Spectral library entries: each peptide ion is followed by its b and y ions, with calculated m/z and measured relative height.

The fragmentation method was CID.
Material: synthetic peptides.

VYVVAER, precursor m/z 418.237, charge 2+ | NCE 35
175.119[7] "y(1)"
263.139[533] "b(2)"
287.171[17] "y(5) 2+"
304.162[31] "y(2)"
362.207[211] "b(3)"
368.703[11] "y(6) 2+"
375.199[149] "y(3)"
461.276[75] "b(4)"
474.267[354] "y(4)"
532.313[22] "b(5)"
573.336[1000] "y(5)"
661.356[9] "b(6)"
736.399[40] "y(6)"

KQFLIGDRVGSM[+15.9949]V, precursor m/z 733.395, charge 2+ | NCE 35
257.161[43] "b(2)"
265.122[17] "y(2)"
344.213[9] "b(6) 2+"
352.154[31] "y(3)"
390.189[20] "y(7) 2+"
404.229[45] "b(3)"
409.175[25] "y(4)"
418.700[1] "y(8) 2+"
475.242[9] "y(9) 2+"
479.777[5] "b(8) 2+"
508.244[43] "y(5)"
517.313[133] "b(4)"
529.311[24] "b(9) 2+"
557.822[22] "b(10) 2+"
601.338[87] "b(11) 2+"
605.318[6] "y(11) 2+"
630.397[330] "b(5)"
664.345[298] "y(6)"
669.348[136] "y(12) 2+"
674.856[179] "b(12) 2+"
687.419[48] "b(6)"
779.372[102] "y(7)"
802.446[250] "b(7)"
836.393[1000] "y(8)"
949.477[524] "y(9)"
958.547[83] "b(8)"
1057.615[137] "b(9)"
1062.561[274] "y(10)"
1114.637[46] "b(10)"
1201.669[19] "b(11)"
1209.630[495] "y(11)"
1337.688[184] "y(12)"
1348.704[14] "b(12)"

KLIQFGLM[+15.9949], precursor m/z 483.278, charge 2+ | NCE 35
166.053[542] "y(1)"
242.168[125] "b(4) 2+"
242.186[125] "b(2)"
279.137[274] "y(2)"
336.159[512] "y(3)"
344.213[2] "b(6) 2+"
355.270[784] "b(3)"
483.227[1] "y(4)"
483.329[1] "b(4)"
611.286[905] "y(5)"
630.397[680] "b(5)"
687.419[109] "b(6)"
724.370[271] "y(6)"
800.503[1000] "b(7)"
837.454[11] "y(7)"

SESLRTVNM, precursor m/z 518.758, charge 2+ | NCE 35
150.058[41] "y(1)"
217.082[246] "b(2)"
264.101[488] "y(2)"
287.153[3] "b(5) 2+"
304.114[63] "b(3)"
310.663[1] "y(5) 2+"
337.677[4] "b(6) 2+"
363.170[39] "y(3)"
367.205[2] "y(6) 2+"
387.211[27] "b(7) 2+"
410.721[76] "y(7) 2+"
417.198[24] "b(4)"
444.233[267] "b(8) 2+"
464.217[102] "y(4)"
475.242[18] "y(8) 2+"
573.299[166] "b(5)"
620.318[193] "y(5)"
674.347[68] "b(6)"
733.403[94] "y(6)"
773.415[1000] "b(7)"
820.435[690] "y(7)"
887.458[312] "b(8)"
949.477[1] "y(8)"

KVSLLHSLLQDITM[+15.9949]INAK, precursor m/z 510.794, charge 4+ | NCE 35
147.113[6] "y(1)"
158.105[2] "b(3) 2+"
218.150[15] "y(2)"
223.142[5] "y(4) 2+"
228.171[8] "b(2)"
255.825[4] "b(7) 3+"
271.189[5] "b(5) 2+"
293.520[5] "b(8) 3+"
296.660[33] "y(5) 2+"
315.203[18] "b(3)"
331.215[11] "b(9) 3+"
332.193[55] "y(3)"
339.719[26] "b(6) 2+"
347.184[282] "y(6) 2+"
373.901[46] "b(10) 3+"
383.235[22] "b(7) 2+"
403.726[71] "y(7) 2+"
412.243[211] "b(11) 3+"
428.287[12] "b(4)"
439.777[45] "b(8) 2+"
445.277[134] "y(4)"
449.938[340] "b(12) 3+"
461.239[34] "y(8) 2+"
483.621[475] "b(13) 3+"
496.319[242] "b(9) 2+"
500.601[21] "y(13) 3+"
525.268[7] "y(9) 2+"
532.632[49] "b(14) 3+"
538.296[4] "y(14) 3+"
541.371[15] "b(5)"
560.348[121] "b(10) 2+"
570.327[28] "b(15) 3+"
592.312[224] "y(5)"
605.001[20] "y(16) 3+"
608.341[20] "b(16) 3+"
617.861[1000] "b(11) 2+"
632.020[155] "b(17) 3+"
638.352[29] "y(11) 2+"
674.403[572] "b(12) 2+"
678.430[21] "b(6)"
693.360[891] "y(6)"
750.398[3] "y(13) 2+"
765.462[6] "b(7)"
798.445[70] "b(14) 2+"
806.444[21] "y(7)"
863.482[5] "y(15) 2+"
878.546[2] "b(8)"
921.471[24] "y(8)"
947.527[1] "b(17) 2+"
956.532[1] "y(17) 2+"
991.630[3] "b(9)"
1119.688[1] "b(10)"
1275.698[1] "y(11)"

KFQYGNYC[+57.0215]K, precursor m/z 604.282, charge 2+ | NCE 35
276.171[138] "b(2)"
284.150[1] "b(4) 2+"
307.143[112] "y(2)"
312.661[2] "b(5) 2+"
321.139[1] "y(5) 2+"
402.671[3] "y(6) 2+"
404.229[72] "b(3)"
451.214[39] "b(7) 2+"
466.700[9] "y(7) 2+"
470.207[91] "y(3)"
531.229[20] "b(8) 2+"
540.234[77] "y(8) 2+"
567.293[103] "b(4)"
584.250[41] "y(4)"
624.314[42] "b(5)"
641.271[280] "y(5)"
738.357[72] "b(6)"
804.334[499] "y(6)"
901.420[159] "b(7)"
932.393[357] "y(7)"
1061.451[211] "b(8)"
1079.462[1000] "y(8)"

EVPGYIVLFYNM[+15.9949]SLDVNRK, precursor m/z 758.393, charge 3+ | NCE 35
229.118[23] "b(2)"
303.214[9] "y(2)"
316.180[21] "y(5) 2+"
326.171[15] "b(3)"
383.193[11] "b(4)"
416.238[13] "y(7) 2+"
417.257[41] "y(3)"
516.325[34] "y(4)"
546.256[56] "b(5)"
546.777[56] "y(9) 2+"
628.309[130] "y(10) 2+"
631.352[65] "y(5)"
659.340[48] "b(6)"
701.843[133] "y(11) 2+"
744.436[69] "y(6)"
807.919[229] "y(13) 2+"
831.468[32] "y(7)"
864.461[277] "y(14) 2+"
871.492[46] "b(8)"
945.993[50] "y(15) 2+"
974.503[74] "y(16) 2+"
978.504[28] "y(8)"
1018.561[26] "b(9)"
1023.030[1000] "y(17) 2+"
1064.033[23] "b(18) 2+"
1072.564[40] "y(18) 2+"
1092.547[10] "y(9)"
1181.624[5] "b(10)"
1255.610[23] "y(10)"
1402.678[1] "y(11)"
1442.702[1] "b(12)"
1515.762[2] "y(12)"
1529.734[3] "b(13)"

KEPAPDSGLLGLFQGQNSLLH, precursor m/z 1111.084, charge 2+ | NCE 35
355.198[9] "b(3)"
382.245[18] "y(3)"
426.235[90] "b(4)"
469.277[56] "y(4)"
523.287[18] "b(5)"
533.282[8] "b(11) 2+"
583.320[106] "y(5)"
607.320[3] "y(11) 2+"
638.314[219] "b(6)"
663.359[4] "b(13) 2+"
663.862[4] "y(12) 2+"
711.378[26] "y(6)"
720.404[14] "y(13) 2+"
725.346[46] "b(7)"
727.388[19] "b(14) 2+"
768.400[189] "y(7)"
782.368[34] "b(8)"
792.431[27] "y(15) 2+"
819.928[14] "b(16) 2+"
876.949[30] "b(17) 2+"
895.452[114] "b(9)"
896.458[91] "y(8)"
898.471[301] "y(17) 2+"
920.465[30] "b(18) 2+"
933.989[34] "y(18) 2+"
977.007[82] "b(19) 2+"
982.515[1000] "y(19) 2+"
1008.536[315] "b(10)"
1033.549[138] "b(20) 2+"
1043.527[414] "y(9)"
1047.037[85] "y(20) 2+"
1065.557[118] "b(11)"
1156.611[97] "y(10)"
1178.642[274] "b(12)"
1213.632[552] "y(11)"
1325.710[188] "b(13)"
1326.716[284] "y(12)"
1439.801[52] "y(13)"
1453.769[179] "b(14)"
1496.822[84] "y(14)"
1510.790[54] "b(15)"
1583.854[316] "y(15)"
1638.849[83] "b(16)"
1698.881[16] "y(16)"
1752.891[47] "b(17)"
1795.934[222] "y(17)"
1839.924[26] "b(18)"
1866.971[12] "y(18)"
1953.008[120] "b(19)"
1964.024[21] "y(19)"

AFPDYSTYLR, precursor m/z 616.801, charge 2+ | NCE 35
175.119[1] "y(1)"
219.113[17] "b(2)"
288.203[4] "y(2)"
316.166[1] "b(3)"
431.193[2] "b(4)"
451.266[6] "y(3)"
507.748[1000] "y(8) 2+"
552.314[6] "y(4)"
581.282[6] "y(9) 2+"
594.256[13] "b(5)"
639.346[12] "y(5)"
681.288[6] "b(6)"
782.336[4] "b(7)"
802.409[10] "y(6)"
917.436[7] "y(7)"
945.399[5] "b(8)"
1014.489[150] "y(8)"
1058.483[5] "b(9)"

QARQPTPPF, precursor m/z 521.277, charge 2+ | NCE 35
166.086[7] "y(1)"
200.103[3] "b(2)"
242.635[1] "b(4) 2+"
263.139[71] "y(2)"
291.161[1] "b(5) 2+"
341.685[1] "b(6) 2+"
356.204[10] "b(3)"
360.192[1000] "y(3)"
390.212[13] "b(7) 2+"
421.730[3] "y(7) 2+"
438.738[59] "b(8) 2+"
457.248[6] "y(8) 2+"
461.239[7] "y(4)"
484.263[18] "b(4)"
558.292[19] "y(5)"
581.315[4] "b(5)"
682.363[518] "b(6)"
686.351[5] "y(6)"
779.416[3] "b(7)"
842.452[19] "y(7)"
876.469[6] "b(8)"
913.489[2] "y(8)"

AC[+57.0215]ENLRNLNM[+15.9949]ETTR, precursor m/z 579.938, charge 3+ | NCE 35
175.119[6] "y(1)"
189.111[1] "y(3) 2+"
232.075[89] "b(2)"
276.167[12] "y(2)"
327.150[17] "y(5) 2+"
361.118[28] "b(3)"
372.677[8] "b(6) 2+"
377.214[51] "y(3)"
384.171[40] "y(6) 2+"
429.698[26] "b(7) 2+"
440.713[22] "y(7) 2+"
475.161[105] "b(4)"
486.240[100] "b(8) 2+"
497.735[15] "y(8) 2+"
506.257[86] "y(4)"
575.785[3] "y(9) 2+"
588.245[17] "b(5)"
616.779[46] "b(10) 2+"
632.327[77] "y(10) 2+"
653.292[89] "y(5)"
681.300[53] "b(11) 2+"
689.349[268] "y(11) 2+"
731.824[22] "b(12) 2+"
753.870[1000] "y(12) 2+"
767.335[144] "y(6)"
782.348[5] "b(13) 2+"
833.885[33] "y(13) 2+"
858.389[25] "b(7)"
880.419[9] "y(7)"
971.473[23] "b(8)"
994.462[12] "y(8)"
1085.516[5] "b(9)"
1361.594[1] "b(11)"

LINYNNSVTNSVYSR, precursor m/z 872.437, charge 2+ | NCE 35
262.151[57] "y(2)"
341.218[97] "b(3)"
425.214[926] "y(3)"
463.241[5] "y(8) 2+"
504.282[57] "b(4)"
524.283[152] "y(4)"
611.315[308] "y(5)"
618.325[95] "b(5)"
620.799[13] "y(11) 2+"
702.331[35] "y(12) 2+"
725.358[324] "y(6)"
732.367[108] "b(6)"
759.353[476] "y(13) 2+"
815.895[55] "y(14) 2+"
819.400[71] "b(7)"
826.405[1000] "y(7)"
918.468[150] "b(8)"
925.474[257] "y(8)"
1012.506[374] "y(9)"
1019.516[64] "b(9)"
1126.549[305] "y(10)"
1133.559[71] "b(10)"
1220.591[95] "b(11)"
1240.592[366] "y(11)"
1319.659[467] "b(12)"
1403.655[198] "y(12)"
1482.722[106] "b(13)"
1517.698[110] "y(13)"
1569.754[38] "b(14)"

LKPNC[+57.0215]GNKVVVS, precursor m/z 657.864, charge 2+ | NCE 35
205.118[18] "y(2)"
242.186[118] "b(2)"
304.187[7] "y(3)"
323.200[1] "y(6) 2+"
339.239[4] "b(3)"
403.255[6] "y(4)"
453.282[8] "b(4)"
456.740[12] "b(8) 2+"
506.274[80] "b(9) 2+"
531.350[27] "y(5)"
537.274[297] "y(10) 2+"
555.808[543] "b(10) 2+"
601.322[24] "y(11) 2+"
605.342[1000] "b(11) 2+"
613.313[19] "b(5)"
645.393[10] "y(6)"
670.334[1] "b(6)"
702.414[6] "y(7)"
784.377[16] "b(7)"
862.445[9] "y(8)"
912.472[38] "b(8)"
976.488[10] "y(9)"
1011.540[54] "b(9)"
1073.541[417] "y(10)"
1110.609[44] "b(10)"